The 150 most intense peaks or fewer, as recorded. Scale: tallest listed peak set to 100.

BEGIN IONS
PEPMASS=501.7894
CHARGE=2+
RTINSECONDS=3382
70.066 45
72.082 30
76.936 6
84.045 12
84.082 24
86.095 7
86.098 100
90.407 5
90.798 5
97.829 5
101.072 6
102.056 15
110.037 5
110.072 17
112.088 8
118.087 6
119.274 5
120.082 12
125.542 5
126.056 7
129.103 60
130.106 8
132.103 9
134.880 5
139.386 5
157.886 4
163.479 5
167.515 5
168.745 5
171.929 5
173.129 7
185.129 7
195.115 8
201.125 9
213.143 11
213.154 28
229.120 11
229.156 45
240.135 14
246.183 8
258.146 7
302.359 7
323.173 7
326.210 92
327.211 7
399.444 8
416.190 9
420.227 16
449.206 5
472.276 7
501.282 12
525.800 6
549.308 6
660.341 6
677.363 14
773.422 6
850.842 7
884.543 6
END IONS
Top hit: KEPPPQPPL
Probability: 99%
Modifications: none
Cleavages seen: 5 of 8
Assigned peaks: 70.066 -> P immonium | 84.045 -> E-H2O immonium | 84.082 -> K-NH3 immonium | 86.098 -> L/I immonium | 101.072 -> Q immonium | 102.056 -> E immonium | 132.103 -> y1 | 195.115 -> int PP | 229.156 -> y2 | 240.135 -> b2-H2O | 258.146 -> b2 | 323.173 -> int PPQ | 326.210 -> y3 | 327.211 -> y3 isotope | 420.227 -> int PPPQ | 549.308 -> b5 | 660.341 -> b6-NH3 | 677.363 -> b6

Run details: Organism(s): Homo sapiens. Sample conditions: strain: HAP1; material: cultured cells; extract: HLA class I immunopeptides (W6/32 immunoprecipitation). The workflow contained no protease digestion step. The mass spectrometer used was Q Exactive HF, with HCD as the fragmentation method.